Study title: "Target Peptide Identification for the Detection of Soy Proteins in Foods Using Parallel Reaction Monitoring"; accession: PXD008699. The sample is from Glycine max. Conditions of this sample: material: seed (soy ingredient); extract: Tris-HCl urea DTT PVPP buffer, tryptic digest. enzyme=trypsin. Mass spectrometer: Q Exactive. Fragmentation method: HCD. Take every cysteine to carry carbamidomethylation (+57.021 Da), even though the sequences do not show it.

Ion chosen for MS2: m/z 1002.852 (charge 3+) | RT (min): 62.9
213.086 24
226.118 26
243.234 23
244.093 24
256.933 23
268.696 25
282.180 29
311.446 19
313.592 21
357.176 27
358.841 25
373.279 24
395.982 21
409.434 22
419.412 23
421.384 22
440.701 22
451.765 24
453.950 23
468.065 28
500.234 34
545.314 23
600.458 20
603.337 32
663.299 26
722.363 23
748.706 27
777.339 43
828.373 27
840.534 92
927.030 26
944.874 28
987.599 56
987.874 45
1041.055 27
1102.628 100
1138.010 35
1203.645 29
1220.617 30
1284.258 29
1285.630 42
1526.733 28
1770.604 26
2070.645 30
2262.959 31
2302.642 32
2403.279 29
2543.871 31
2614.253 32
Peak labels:
y9 1102.628
y7 840.534
y8 987.599
b7 777.339
b5 500.234
internal PAL 282.180
b6 663.299
y3 373.279
ID: SSPDIYNPQAGSITTATSLDFPALWLLK
Conf.: highly likely
Runners-up: none close
Modifications: none
Formula: C138H212N32O43
Theoretical neutral mass: 3005.5386 Da
Share of listed intensity explained: 27%
Bond coverage: 7 of 27
From protein: Glycinin G2 (GY2, P04405)
Residues: 319-346
Organism: Glycine max
Precursor neutral mass: 3005.534 Da